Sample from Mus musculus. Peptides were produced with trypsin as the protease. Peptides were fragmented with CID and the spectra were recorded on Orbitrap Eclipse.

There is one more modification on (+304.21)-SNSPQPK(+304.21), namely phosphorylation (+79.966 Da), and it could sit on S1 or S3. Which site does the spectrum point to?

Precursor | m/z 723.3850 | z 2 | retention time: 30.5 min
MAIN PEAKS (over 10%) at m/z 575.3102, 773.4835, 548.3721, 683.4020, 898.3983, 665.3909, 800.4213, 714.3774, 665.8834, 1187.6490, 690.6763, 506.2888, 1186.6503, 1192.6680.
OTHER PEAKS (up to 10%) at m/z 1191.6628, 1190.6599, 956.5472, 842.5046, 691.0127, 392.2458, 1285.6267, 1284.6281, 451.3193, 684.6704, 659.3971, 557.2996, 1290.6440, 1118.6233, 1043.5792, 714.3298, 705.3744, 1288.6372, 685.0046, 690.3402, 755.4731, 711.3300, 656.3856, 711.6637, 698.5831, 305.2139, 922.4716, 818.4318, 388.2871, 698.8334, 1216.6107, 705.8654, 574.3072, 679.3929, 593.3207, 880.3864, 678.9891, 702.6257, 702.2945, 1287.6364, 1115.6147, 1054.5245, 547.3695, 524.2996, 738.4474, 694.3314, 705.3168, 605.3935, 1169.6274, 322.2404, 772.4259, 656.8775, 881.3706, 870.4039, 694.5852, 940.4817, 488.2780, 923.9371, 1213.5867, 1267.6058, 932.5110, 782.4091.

S3 carries the modification: (+304.21)-SNS(+79.97)PQPK(+304.21). A modification at S3 accounts for b1 at 392.2458, b2 at 506.2888 and y6 at 1054.5245, whereas one at S1 does not.

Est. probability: 99%
Ions assigned: 451.3193: y1, 548.3721: y2, 773.4835: y4, 940.4817: y5, 1054.5245: y6, 392.2458: b1, 506.2888: b2, 898.3983: b5, 755.4731: y4-H2O, 842.5046: y5-H3PO4, 922.4716: y5-H2O, 956.5472: y6-H3PO4, 488.2780: b2-H2O, 575.3102: b3-H3PO4, 800.4213: b5-H3PO4, 880.3864: b5-H2O, 881.3706: b5-NH3, 870.4039: a5, 714.3774: p-H2O^2+, 305.2139: intact tag